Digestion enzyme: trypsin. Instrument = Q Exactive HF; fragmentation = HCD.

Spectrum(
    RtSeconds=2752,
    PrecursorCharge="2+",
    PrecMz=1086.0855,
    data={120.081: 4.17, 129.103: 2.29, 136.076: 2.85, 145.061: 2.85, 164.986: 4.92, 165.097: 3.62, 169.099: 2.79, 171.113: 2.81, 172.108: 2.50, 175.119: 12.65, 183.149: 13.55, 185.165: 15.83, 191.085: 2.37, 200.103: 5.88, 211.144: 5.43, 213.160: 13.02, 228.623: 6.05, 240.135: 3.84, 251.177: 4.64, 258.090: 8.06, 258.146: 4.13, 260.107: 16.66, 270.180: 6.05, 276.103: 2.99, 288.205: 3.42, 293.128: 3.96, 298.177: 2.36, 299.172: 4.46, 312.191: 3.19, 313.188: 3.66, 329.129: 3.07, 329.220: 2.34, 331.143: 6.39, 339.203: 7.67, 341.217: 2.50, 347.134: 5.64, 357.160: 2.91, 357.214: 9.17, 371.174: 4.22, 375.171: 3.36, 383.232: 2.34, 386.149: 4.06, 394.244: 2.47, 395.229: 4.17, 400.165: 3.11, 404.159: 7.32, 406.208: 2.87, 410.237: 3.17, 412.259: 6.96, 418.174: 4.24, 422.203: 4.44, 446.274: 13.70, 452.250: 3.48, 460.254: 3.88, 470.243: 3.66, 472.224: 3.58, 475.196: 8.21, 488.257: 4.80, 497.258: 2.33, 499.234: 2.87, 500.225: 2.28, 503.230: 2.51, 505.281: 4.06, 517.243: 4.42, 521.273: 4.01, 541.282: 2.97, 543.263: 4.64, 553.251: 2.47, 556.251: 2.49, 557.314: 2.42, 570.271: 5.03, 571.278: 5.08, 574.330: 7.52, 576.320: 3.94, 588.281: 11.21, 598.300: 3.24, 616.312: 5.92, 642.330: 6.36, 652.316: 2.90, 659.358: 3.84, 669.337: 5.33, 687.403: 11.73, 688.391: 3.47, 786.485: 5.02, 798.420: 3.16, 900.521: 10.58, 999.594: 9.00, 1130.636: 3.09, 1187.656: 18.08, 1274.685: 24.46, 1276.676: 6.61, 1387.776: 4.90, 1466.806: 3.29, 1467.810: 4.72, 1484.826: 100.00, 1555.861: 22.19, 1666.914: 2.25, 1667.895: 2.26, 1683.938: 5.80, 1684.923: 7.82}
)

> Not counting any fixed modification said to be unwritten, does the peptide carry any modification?
No, none to report.

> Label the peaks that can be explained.
175.119 y1, 288.205 y2, 446.274 y4, 574.330 y5, 786.485 y7, 900.521 y8, 999.594 y9, 1130.636 y10, 1187.656 y11, 1274.685 y12, 1387.776 y13, 1484.826 y14, 1555.861 y15, 1683.938 y16, 213.160 b2, 270.180 b3, 357.214 b4, 488.257 b5, 616.312 b6, 1466.806 y14-18, 1467.810 y14-17, 1666.914 y16-17, 339.203 b4-18, 470.243 b5-18, 598.300 b6-18, 669.337 b7-18, 185.165 a2, 329.220 a4, 145.061 int. GS, 169.099 int. AP, 171.113 int. LG, 172.108 int. QA-28, 183.149 int. PI-28, 200.103 int. QA, 211.144 int. PI, 240.135 int. LGS-18, 258.090 int. GSM-18, 258.146 int. LGS, 260.107 int. MQ, 276.103 int. GSM, 298.177 int. PIS, 299.172 int. LQG, 313.188 int. VNV, 331.143 int. MQA, 341.217 int. VLQ, 375.171 int. SGMV, 404.159 int. GSMQ, 410.237 int. QAPI, 418.174 int. SMQA

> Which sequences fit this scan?
VLGSMQAPISGMVNVLQGTIR
Reliability: firm
Other possibilities: none

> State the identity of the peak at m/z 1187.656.
mz=1187.656; ion=y11; description=the last 11 residues (GMVNVLQGTIR), charge 1+

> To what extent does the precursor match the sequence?
The theoretical m/z is 1086.0874, which gives an error of -1.7 ppm.